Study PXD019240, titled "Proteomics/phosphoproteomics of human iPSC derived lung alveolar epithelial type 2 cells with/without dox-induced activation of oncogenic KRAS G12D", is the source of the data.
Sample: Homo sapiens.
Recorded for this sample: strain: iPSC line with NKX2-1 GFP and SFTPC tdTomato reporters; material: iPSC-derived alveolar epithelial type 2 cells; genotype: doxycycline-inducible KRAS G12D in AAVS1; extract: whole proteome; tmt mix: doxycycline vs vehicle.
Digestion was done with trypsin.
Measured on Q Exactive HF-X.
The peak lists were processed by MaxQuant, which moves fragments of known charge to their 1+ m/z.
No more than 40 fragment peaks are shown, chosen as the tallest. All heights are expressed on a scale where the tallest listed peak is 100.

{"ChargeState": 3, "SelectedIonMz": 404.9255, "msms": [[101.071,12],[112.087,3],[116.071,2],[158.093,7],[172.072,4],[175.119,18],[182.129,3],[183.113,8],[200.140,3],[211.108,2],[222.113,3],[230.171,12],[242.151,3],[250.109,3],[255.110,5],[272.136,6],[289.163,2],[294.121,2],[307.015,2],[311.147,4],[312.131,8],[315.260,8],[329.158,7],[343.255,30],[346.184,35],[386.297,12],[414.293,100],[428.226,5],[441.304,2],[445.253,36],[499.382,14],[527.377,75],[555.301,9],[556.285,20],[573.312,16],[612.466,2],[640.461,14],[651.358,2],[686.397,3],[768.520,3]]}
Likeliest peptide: (tmt)-LAILQVGNR - 0.99
PTMs: a TMT 6/10/11-plex tag on the N-terminus
Monoisotopic mass: 1211.7553 Da
Error: -0.5 ppm
Share of listed intensity explained: 88%
Bond coverage: 8 of 8
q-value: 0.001
Protein match: C-1-tetrahydrofolate synthase, cytoplasmic (MTHFD1, P11586)
Protein positions: 38-46
Protein's organism: Homo sapiens
Neutral mass: 1211.755 Da
Fragment assignments:
ion	m/z
y1	175.12
y2	289.16
y3	346.18
y4	445.25
y5	573.31
y6	686.40
b1	343.26
b2	414.29
b3	527.38
b4	640.46
b5	768.52
y1-NH3	158.09
y2-NH3	272.14
y3-NH3	329.16
y4-NH3	428.23
y5-NH3	556.29
a1	315.26
a2	386.30
a3	499.38
a4	612.47
internal-GN	172.07
internal-LQ	242.15
imm(Q)	101.07
imm(R-NH3)	112.09
intact tag	230.17